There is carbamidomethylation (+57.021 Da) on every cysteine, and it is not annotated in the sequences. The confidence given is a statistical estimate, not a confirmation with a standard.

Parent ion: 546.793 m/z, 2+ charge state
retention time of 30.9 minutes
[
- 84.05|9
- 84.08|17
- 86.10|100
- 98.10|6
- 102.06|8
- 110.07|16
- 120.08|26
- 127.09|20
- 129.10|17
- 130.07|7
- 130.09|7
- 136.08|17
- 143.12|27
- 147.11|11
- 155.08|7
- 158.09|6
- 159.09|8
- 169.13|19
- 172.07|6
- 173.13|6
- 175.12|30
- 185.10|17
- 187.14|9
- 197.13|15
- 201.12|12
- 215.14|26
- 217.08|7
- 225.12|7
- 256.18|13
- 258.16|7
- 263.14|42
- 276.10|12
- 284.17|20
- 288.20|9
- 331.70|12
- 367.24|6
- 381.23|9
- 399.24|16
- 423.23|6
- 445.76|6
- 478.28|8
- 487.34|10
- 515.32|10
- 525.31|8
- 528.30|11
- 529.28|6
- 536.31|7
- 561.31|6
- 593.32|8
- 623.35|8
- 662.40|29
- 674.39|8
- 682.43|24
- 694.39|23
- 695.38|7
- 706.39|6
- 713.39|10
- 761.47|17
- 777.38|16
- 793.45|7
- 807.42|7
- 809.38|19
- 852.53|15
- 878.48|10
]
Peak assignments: 86.10 is L/I immonium | 120.08 is F immonium | 158.09 is y1-NH3 | 175.12 is y1 | 423.23 is y3 | 445.76 is y8 2+ | 536.31 is y4 | 623.35 is y5 | 694.39 is y6 | 793.45 is y7
Peptide matches:
1. SDPVASLTFR (prob. 99%)
Chemical formula: C48H77N13O16 | Intensity explained: 24% | Backbone bonds with an ion: 7 of 9 | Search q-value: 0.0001 | Precursor neutral mass: 1091.571 Da

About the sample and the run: Source organism: Homo sapiens. Pediatric focal segmental glomerulosclerosis patients were compared by steroid response to find proteins and pathways linked to steroid resistance. Formalin-fixed paraffin-embedded renal biopsies from steroid-sensitive and steroid-resistant patients were profiled by label-free LC-MS/MS proteomics. Sample conditions: material: kidney biopsy, formalin-fixed paraffin-embedded; clinical group: focal segmental glomerulosclerosis (children). Peptides were generated by digestion with trypsin. Instrument used: Q Exactive HF. Fragmentation used: HCD.